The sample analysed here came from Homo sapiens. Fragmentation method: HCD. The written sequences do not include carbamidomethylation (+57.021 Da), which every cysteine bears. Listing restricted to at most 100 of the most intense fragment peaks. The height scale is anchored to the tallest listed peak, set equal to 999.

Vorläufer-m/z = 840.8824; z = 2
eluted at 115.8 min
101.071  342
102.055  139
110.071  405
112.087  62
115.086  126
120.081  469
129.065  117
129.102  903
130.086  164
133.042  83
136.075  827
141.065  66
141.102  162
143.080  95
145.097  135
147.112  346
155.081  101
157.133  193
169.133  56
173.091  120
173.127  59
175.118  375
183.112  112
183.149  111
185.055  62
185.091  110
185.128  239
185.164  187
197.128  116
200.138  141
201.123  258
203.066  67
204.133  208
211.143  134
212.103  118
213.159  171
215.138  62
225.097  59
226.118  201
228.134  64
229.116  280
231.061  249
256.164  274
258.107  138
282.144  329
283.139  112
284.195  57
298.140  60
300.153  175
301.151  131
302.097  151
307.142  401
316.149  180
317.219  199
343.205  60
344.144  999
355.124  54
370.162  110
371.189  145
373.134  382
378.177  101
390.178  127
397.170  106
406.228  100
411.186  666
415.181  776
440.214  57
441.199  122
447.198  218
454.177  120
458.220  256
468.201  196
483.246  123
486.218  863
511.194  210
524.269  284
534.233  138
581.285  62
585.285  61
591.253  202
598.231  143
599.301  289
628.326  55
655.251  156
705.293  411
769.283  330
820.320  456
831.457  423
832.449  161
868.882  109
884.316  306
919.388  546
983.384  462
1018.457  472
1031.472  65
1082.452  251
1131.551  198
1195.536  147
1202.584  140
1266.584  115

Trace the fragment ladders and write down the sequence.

The precursor ion (m/z 840.8824, charge 2+) has a neutral mass of 1679.750 Da.

y series, reading in from the C-terminus, initial value water plus a proton (19.018):
y1 147.112: +128.094 = K
y2 307.142: +160.030 = C(+57.02)
y3 454.177: +147.035 = M(+15.99)
y4 511.194: +57.017 = G
y5 598.231: +87.037 = S
y6 655.251: +57.020 = G
y8 884.316: +229.065 = tentatively D + N, order unknown
y9 983.384: +99.068 = V
y10 1082.452: +99.068 = V
y11 1195.536: +113.084 = L/I
y12 1266.584: +71.048 = A
Spacing between the final y ion and MH+: 414.17 = a gap that this step does not resolve

b ions: N-terminus first, starting mass one proton (1.007):
b2 231.061: +230.054 = a gap consistent with D + D
b3 344.144: +113.083 = L/I
b4 415.181: +71.037 = A
b5 486.218: +71.037 = A
b6 599.301: +113.083 = L/I

What the steps support is {230.054}LAALVV{229.065}GSGM(+15.99)CK; they leave the rest open. Any L could be I.

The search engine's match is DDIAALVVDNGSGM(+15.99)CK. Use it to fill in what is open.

Gap 230.054 -> DD (230.054)
Gap 229.065 -> DN (229.070)
Its calculated mass is 1679.749 Da, and the precursor gives 1679.750.

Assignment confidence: firm
Explained peaks: {"129.102": "y1-H2O", "130.086": "y1-NH3", "133.042": "immonium C(cam)", "147.112": "y1", "203.066": "a2", "231.061": "b2", "256.164": "int IAA", "284.195": "int ALV", "300.153": "int DIA", "307.142": "y2", "316.149": "a3", "344.144": "b3", "371.189": "int DIAA", "390.178": "y3-CH4SO", "397.170": "b4-H2O", "415.181": "b4", "447.198": "y4-CH4SO", "454.177": "y3", "458.220": "a5", "486.218": "b5", "511.194": "y4", "534.233": "y5-CH4SO", "581.285": "b6-H2O", "591.253": "y6-CH4SO", "598.231": "y5", "599.301": "b6", "655.251": "y6", "705.293": "y7-CH4SO", "820.320": "y8-CH4SO", "884.316": "y8", "919.388": "y9-CH4SO", "983.384": "y9", "1018.457": "y10-CH4SO", "1082.452": "y10", "1195.536": "y11", "1202.584": "y12-CH4SO", "1266.584": "y12"}